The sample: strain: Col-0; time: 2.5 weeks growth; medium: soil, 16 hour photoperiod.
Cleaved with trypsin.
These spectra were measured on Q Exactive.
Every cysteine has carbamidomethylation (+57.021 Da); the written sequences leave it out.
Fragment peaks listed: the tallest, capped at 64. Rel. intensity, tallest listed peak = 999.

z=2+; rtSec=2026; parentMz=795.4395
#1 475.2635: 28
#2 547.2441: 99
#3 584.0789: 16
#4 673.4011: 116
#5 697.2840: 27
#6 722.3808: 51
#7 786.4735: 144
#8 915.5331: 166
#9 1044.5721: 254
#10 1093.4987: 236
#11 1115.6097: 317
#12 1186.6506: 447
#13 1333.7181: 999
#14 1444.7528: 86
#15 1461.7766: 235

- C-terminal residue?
  Arginine, written R.

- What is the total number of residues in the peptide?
  Its length is 14 residues.

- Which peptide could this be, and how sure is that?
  {"KQFAAEEISAQVLR": "99%"}

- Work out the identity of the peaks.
  673.4011 = y6, 915.5331 = y8, 1044.5721 = y9, 1115.6097 = y10, 1186.6506 = y11, 1333.7181 = y12, 1461.7766 = y13, 475.2635 = b4, 1444.7528 = y13-NH3, 722.3808 = y13-H2O(2+)